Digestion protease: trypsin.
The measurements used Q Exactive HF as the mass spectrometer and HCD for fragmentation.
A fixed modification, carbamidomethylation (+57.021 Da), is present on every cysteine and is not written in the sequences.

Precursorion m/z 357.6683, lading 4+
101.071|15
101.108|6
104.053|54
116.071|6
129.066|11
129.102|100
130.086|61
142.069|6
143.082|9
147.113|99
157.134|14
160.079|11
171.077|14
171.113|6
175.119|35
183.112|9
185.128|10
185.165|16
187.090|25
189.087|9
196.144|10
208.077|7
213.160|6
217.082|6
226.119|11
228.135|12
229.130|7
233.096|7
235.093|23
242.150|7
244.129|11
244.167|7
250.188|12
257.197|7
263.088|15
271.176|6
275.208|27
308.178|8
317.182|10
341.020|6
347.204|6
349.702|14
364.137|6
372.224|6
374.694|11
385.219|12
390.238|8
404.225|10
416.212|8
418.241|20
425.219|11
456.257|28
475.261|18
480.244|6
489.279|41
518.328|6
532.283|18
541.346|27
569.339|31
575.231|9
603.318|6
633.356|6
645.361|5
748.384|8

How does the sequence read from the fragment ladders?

The precursor appears at m/z 357.6683 with charge 4+; its neutral mass is 1426.644 Da.

Stepping through the y ions from the C-terminus, beginning from water plus a proton (19.018):
y1 147.113: +128.095 = K
y2 275.208: +128.095 = K
y3 390.238: +115.030 = D
y4 518.328: +128.090 = K
y5 633.356: +115.028 = D
y6 748.384: +115.028 = D
Delta (MH+ - last y): 679.27 = a stretch that the mass alone does not identify

Start at 1.007 (a proton) and follow the b series from the N-terminus:
b2 263.088: +262.081 = a gap (could be D + F, or D + M(+15.99), or M + M, in either order)
b3 364.137: +101.049 = T

The complement of y 748.384 lies 316.14 from b 364.137: a gap (could be C(+57.02) + R, in either order)

The steps fix [262.081]T[316.14]DDKDKK, where a mass stands for residues that they leave open.

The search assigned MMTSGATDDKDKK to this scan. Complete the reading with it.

262.081 = MM (calculated 262.081)
316.14 = SGAT (calculated 316.138)
Calculated mass 1426.643 Da; observed 1426.644 Da.

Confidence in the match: high, 99%
Peak identities: {"147.113": "y1", "275.208": "y2", "390.238": "y3", "518.328": "y4", "633.356": "y5", "317.182": "y5++", "748.384": "y6", "374.694": "y6++", "425.219": "y7++", "263.088": "b2", "364.137": "b3", "129.102": "y1-H2O", "130.086": "y1-NH3", "257.197": "y2-H2O", "372.224": "y3-H2O", "308.178": "y5-H2O++", "416.212": "y7-H2O++", "480.244": "y9-H2O++", "235.093": "a2", "101.108": "K immonium", "104.053": "M immonium"}